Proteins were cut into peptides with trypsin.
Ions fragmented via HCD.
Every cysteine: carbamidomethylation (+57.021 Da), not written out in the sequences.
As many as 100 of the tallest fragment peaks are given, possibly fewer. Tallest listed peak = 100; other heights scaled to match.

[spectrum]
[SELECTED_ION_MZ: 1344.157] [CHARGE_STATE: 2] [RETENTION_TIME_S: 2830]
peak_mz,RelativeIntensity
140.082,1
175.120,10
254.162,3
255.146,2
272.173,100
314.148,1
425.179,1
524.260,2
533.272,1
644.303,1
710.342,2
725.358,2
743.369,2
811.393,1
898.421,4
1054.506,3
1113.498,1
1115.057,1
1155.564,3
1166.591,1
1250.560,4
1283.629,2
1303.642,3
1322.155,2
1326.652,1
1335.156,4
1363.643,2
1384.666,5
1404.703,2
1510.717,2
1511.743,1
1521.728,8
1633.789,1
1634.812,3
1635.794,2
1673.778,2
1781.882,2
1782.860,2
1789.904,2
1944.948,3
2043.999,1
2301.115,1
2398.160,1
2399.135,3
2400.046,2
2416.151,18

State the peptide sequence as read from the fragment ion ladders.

Converting the precursor at m/z 1344.157 (2+) to neutral mass gives 2686.299 Da.

y ions read from the C-terminal end; the starting point is water plus a proton (19.018):
y1 175.120: +156.102 = R
y2 272.173: +97.053 = P
y4 524.260: +252.087 = a gap, perhaps D + H
y5 710.342: +186.082 = W
y6 811.393: +101.051 = T
y7 898.421: +87.028 = S
y 1054.506: +156.085 = a gap, perhaps R, or G + V
y 1155.564: +101.058 = T
y 1283.629: +128.065 = Q
y 1384.666: +101.037 = T
y 1521.728: +137.062 = H
y 1634.812: +113.084 = L/I
y 1781.882: +147.070 = F
y 1944.948: +163.066 = Y
y 2043.999: +99.051 = V
Last y ion to MH+: 643.31 = a stretch that the mass alone does not identify

The b ladder begins at 1.007 (a proton) and is read from the N-terminus:
b 644.303: +643.296 = a stretch that the mass alone does not identify
b 743.369: +99.066 = V
b 1166.591: +423.222 = a stretch that the mass alone does not identify
b 1303.642: +137.051 = H
b 1404.703: +101.061 = T
b 1789.904: +385.201 = a stretch that the mass alone does not identify
b 2301.115: +511.211 = a stretch that the mass alone does not identify
b 2416.151: +115.036 = D
From the final b ion to the full peptide (MH+, water subtracted): 253.15 = a gap, perhaps P + R

b 2301.115 plus y 524.260 differs from the neutral mass plus two protons by 137.06 = H

Result: [gap 643.296]VYFLHTQT[gap 156.085]STWHDPR, incomplete where a mass is shown. L is written for L/I.

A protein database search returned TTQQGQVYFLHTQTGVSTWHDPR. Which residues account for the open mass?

TTQQGQ weighs 643.293, for the gap of 643.296.
GV weighs 156.090, for the gap of 156.085.
The peptide's calculated mass is 2686.289 Da.

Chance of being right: 99%
Peak annotations:
175.12 → y1+
272.17 → y2+
524.26 → y4+
710.34 → y5+
811.39 → y6+
898.42 → y7+
1054.51 → y9+
1155.56 → y10+
1283.63 → y11+
1384.67 → y12+
1521.73 → y13+
1634.81 → y14+
1781.88 → y15+
1944.95 → y16+
2044.00 → y17+
1115.06 → y19++
644.30 → b6+
743.37 → b7+
1166.59 → b10+
1303.64 → b11+
1404.70 → b12+
1633.79 → b14+
1789.90 → b16+
2301.12 → b20+
2416.15 → b21+
254.16 → y2-H2O+
255.15 → y2-NH3+
725.36 → b7-H2O+
2399.14 → b21-NH3+
1335.16 → precursor-H2O++
314.15 → QQG internal